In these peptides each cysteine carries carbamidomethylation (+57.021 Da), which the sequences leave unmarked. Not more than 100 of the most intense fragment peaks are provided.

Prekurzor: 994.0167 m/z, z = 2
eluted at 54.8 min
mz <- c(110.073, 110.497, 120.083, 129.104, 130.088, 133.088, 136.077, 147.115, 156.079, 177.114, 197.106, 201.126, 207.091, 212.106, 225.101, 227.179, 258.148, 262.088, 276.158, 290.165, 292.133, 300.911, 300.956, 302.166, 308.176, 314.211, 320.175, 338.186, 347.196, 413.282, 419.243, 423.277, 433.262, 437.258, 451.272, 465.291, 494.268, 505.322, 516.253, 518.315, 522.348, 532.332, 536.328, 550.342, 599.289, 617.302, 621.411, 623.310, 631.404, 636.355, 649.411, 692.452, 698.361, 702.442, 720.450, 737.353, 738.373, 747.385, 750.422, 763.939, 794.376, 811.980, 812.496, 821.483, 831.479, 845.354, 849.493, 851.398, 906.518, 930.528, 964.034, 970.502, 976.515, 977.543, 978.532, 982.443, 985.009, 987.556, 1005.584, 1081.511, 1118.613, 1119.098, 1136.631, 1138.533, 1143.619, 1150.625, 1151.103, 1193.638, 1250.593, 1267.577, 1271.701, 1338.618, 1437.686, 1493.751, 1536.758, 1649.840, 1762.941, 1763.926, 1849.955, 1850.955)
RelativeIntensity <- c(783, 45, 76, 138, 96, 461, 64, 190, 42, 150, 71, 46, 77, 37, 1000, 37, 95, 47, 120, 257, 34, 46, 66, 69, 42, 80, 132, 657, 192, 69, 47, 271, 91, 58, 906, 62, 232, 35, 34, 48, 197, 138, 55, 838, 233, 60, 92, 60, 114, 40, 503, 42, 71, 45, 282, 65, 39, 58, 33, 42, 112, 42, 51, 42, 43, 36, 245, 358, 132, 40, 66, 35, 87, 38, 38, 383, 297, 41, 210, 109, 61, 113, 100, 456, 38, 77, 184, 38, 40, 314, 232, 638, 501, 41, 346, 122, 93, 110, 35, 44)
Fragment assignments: 147.115: y1+, 276.158: y2+, 347.196: y3+, 494.268: y4+, 623.310: y5+, 737.353: y6+, 794.376: y7+, 851.398: y8+, 982.443: y9+, 1081.511: y10+, 1138.533: y11+, 1267.577: y12+, 1338.618: y13+, 1437.686: y14+, 1536.758: y15+, 1649.840: y16+, 1762.941: y17+, 1849.955: y18+, 225.101: b2+, 338.186: b3+, 451.272: b4+, 550.342: b5+, 649.411: b6+, 720.450: b7+, 849.493: b8+, 906.518: b9+, 1005.584: b10+, 1136.631: b11+, 1193.638: b12+, 1493.751: b15+, 747.385: b15++, 129.104: y1-H2O+, 130.088: y1-NH3+, 258.148: y2-H2O+, 207.091: b2-H2O+, 320.175: b3-H2O+, 433.262: b4-H2O+, 532.332: b5-H2O+, 631.404: b6-H2O+, 702.442: b7-H2O+, 831.479: b8-H2O+, 1118.613: b11-H2O+, 738.373: b15-H2O++, 197.106: a2+, 423.277: a4+, 522.348: a5+, 692.452: a7+, 985.009: prec-H2O++, 201.126: internal SL, 227.179: internal LI, 314.211: internal SLI, 413.282: internal SLIV, 110.073: Imm-H, 120.083: Imm-F, 1850.955: y18+ isotope
Assignment: HSLIVVAEGVMGGNEFAEK (near certain)
Calculated monoisotopic mass: 1985.9881 Da
Share of listed intensity explained: 78%
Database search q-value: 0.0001
Species: Carnobacterium maltaromaticum
Residues the ladder does not order: none

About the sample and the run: Conditions of this sample: material: bacterial cells; medium: meat simulation medium; time: exponential growth phase. Protein cleavage by trypsin. Note that the data were acquired on Q Exactive HF-X with HCD fragmentation.